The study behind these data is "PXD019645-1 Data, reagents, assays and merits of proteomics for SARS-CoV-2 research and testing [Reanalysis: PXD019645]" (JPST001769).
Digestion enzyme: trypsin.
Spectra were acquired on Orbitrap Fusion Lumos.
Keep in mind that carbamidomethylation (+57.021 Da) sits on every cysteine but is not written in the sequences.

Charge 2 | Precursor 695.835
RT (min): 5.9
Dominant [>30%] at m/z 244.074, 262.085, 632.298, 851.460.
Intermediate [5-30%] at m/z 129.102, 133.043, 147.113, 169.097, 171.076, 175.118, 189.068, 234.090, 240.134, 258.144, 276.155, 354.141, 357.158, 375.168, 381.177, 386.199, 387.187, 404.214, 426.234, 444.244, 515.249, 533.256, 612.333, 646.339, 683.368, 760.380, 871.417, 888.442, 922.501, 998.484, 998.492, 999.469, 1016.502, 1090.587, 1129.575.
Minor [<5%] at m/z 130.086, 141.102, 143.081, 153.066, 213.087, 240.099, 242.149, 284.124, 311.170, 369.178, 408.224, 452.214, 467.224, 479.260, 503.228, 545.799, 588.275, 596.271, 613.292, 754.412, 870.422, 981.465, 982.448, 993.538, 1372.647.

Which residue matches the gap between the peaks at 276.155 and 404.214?
The gap is 128.059, which matches glutamine (Q), residue mass 128.059.

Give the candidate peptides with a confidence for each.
{"CTIQQNLEQEK": "99%"}

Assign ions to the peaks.
b2 262.085
b2-18 244.074
y8-17 999.469
y8 1016.502
a2 234.090
y7 888.442
y6 760.380
b3-18 357.158
y7-17 871.417
y4 533.256
y9 1129.575
y5 646.339
y3 404.214
y3-17 387.187
a1 133.043
y2 276.155
b3 375.168
y1 147.113
y8-18 998.492
y3-18 386.199
y1-18 129.102
y2-18 258.144
y4-18 515.249
IQ internal 242.149
y7-18 870.422
y1-17 130.086
b4 503.228